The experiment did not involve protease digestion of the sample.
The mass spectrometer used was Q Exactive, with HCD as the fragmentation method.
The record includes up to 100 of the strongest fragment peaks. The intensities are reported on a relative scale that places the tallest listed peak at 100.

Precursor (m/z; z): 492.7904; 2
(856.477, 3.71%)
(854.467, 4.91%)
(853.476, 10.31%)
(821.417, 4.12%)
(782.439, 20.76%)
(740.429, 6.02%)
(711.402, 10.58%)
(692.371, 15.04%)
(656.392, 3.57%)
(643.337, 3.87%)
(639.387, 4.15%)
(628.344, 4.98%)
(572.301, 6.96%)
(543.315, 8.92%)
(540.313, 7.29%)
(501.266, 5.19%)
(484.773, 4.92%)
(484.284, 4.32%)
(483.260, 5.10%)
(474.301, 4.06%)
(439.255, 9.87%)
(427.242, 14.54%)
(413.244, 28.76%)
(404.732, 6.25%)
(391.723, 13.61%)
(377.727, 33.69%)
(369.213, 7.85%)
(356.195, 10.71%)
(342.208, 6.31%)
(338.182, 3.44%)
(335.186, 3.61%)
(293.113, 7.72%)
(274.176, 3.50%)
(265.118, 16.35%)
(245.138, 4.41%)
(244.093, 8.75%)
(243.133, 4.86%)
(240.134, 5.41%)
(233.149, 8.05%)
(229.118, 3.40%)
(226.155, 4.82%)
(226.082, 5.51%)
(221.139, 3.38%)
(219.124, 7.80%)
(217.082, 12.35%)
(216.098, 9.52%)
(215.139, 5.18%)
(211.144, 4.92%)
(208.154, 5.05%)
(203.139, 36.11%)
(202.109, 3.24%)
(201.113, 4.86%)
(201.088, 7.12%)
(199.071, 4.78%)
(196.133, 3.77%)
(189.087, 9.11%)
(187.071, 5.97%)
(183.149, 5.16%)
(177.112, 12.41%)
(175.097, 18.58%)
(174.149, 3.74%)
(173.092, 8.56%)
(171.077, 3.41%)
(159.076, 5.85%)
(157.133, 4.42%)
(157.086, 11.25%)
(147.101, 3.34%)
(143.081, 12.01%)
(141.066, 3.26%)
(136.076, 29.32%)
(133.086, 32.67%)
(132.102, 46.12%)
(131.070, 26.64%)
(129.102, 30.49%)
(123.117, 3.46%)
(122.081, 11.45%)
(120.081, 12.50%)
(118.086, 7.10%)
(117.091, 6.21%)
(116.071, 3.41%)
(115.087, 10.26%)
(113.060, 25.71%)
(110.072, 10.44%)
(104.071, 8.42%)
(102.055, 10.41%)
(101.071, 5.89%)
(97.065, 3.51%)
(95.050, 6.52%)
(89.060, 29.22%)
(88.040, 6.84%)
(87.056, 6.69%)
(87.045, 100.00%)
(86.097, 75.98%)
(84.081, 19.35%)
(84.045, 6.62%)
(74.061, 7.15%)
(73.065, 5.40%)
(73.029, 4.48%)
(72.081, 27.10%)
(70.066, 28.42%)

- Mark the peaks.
  immonium L/I at 86.10 | y1 at 132.10 | y2 at 203.14 | immonium P at 70.07 | b7 at 782.44 | immonium K-NH3 at 84.08 | b8²⁺ at 427.24 | b7²⁺ at 391.72 | b6 at 711.40 | immonium E at 102.06 | b8 at 853.48 | b3-NH3 at 369.21 | immonium D at 88.04 | immonium E-H2O at 84.05 | b2-H2O at 240.13 | b4 at 501.27 | b4-H2O at 483.26 | y8 at 856.48 | y3 at 274.18

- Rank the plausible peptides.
  KEKDPLAAL (99%)

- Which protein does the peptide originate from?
  E3 ubiquitin-protein ligase UBR4 (UBR4, Q5T4S7), residues 434 to 442.

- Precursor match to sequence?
  Calculated m/z 492.7898 implies an error of +1.1 ppm.

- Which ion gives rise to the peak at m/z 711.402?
  The signal at m/z 711.402 is annotated b6: the first 6 residues (KEKDPL), charge 1+.

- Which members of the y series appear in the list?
  y1, y2, y3 and y8.